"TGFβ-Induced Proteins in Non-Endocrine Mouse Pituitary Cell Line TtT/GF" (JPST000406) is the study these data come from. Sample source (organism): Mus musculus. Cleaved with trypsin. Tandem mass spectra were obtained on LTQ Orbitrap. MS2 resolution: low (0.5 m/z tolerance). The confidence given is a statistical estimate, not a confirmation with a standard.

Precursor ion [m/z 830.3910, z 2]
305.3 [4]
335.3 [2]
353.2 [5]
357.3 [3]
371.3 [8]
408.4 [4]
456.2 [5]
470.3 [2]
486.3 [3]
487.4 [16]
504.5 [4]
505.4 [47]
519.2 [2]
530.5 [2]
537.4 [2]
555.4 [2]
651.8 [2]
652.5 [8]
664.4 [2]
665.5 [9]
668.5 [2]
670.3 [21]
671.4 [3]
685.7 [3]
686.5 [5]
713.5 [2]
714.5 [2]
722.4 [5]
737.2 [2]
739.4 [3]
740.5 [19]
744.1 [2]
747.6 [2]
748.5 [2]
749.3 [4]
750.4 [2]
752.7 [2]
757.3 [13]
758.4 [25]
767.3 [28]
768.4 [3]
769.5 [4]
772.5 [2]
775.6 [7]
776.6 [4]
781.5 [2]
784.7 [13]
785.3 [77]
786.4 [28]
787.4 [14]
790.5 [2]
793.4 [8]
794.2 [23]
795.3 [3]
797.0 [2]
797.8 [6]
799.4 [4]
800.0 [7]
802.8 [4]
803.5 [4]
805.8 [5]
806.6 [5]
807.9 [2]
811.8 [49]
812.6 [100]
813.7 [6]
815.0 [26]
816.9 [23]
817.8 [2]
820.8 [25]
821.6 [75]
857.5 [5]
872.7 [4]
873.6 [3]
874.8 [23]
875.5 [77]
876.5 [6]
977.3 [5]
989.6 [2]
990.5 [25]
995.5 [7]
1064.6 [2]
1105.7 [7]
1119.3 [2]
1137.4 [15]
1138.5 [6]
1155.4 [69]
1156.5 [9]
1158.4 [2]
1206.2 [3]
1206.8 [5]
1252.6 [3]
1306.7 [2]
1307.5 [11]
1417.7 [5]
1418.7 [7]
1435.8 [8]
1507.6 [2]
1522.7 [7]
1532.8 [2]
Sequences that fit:
* HSQTTDDPLC(+57.02)PPGTK(+6.02), probability 0.99
Elemental formula: C62[13C]6H108N20O26S
Calculated monoisotopic mass: 1658.7666 Da
Precursor error: +0.5 ppm
Bond coverage: 10 of 14
From protein: Collagen alpha-1(IV) chain (Col4a1, P02463)
Residues: 1451-1465
Neutral mass: 1658.767 Da
Order not shown by the fragments: P8-L9, P12-T14
Assigned peaks: 335.3 (b3-H2O) | 353.2 (b3) | 408.4 (y4) | 505.4 (y5) | 665.5 (y6) | 670.3 (b6) | 671.4 (b6+i) | 757.3 (a7) | 767.3 (b7-H2O) | 785.3 (b7) | 786.4 (b7+i) | 821.6 (prec-H2O(2+)) | 857.5 (y8-H2O) | 875.5 (y8) | 876.5 (y8+i) | 990.5 (y9) | 995.5 (b9) | 1105.7 (y10) | 1137.4 (b10-H2O) | 1155.4 (b10) | 1156.5 (b10+i) | 1252.6 (b11) | 1307.5 (y12) | 1417.7 (y13-H2O) | 1418.7 (y13-NH3) | 1435.8 (y13) | 1507.6 (b14) | 1522.7 (y14)